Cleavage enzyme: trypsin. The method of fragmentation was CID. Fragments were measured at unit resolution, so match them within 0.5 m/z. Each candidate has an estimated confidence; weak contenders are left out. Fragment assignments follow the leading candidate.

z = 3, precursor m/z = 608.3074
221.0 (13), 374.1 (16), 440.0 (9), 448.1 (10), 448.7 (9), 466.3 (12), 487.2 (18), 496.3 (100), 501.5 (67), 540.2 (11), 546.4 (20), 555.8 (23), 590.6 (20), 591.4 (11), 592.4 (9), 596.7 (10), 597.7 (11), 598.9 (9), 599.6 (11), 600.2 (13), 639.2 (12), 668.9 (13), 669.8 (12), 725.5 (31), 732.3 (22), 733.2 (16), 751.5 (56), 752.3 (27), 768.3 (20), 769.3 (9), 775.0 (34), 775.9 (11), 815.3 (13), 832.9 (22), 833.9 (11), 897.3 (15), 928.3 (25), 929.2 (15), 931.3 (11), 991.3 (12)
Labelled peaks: 374.1 y(3), 487.2 y(4), 732.3 y(6), 448.1 y(7)^2, 815.3 b(7), 928.3 b(8), 546.4 b(9)^2, 668.9 b(11)^2, 725.5 b(12)^2, 775.0 b(13)^2, 929.2 b(8) isotope
Putative peptide: TPLMQEDIYNMLVQK
Est. probability: 0.90
Mods: none
Elemental formula: C80H131N19O25S2
Theoretical neutral mass: 1821.9005 Da
Mass error: -0.1 ppm
Bonds covered: 6 of 14
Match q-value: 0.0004
Precursor neutral mass: 1821.900 Da
Stretches of unproven order: T1-D7, N10-M11, Q14-K15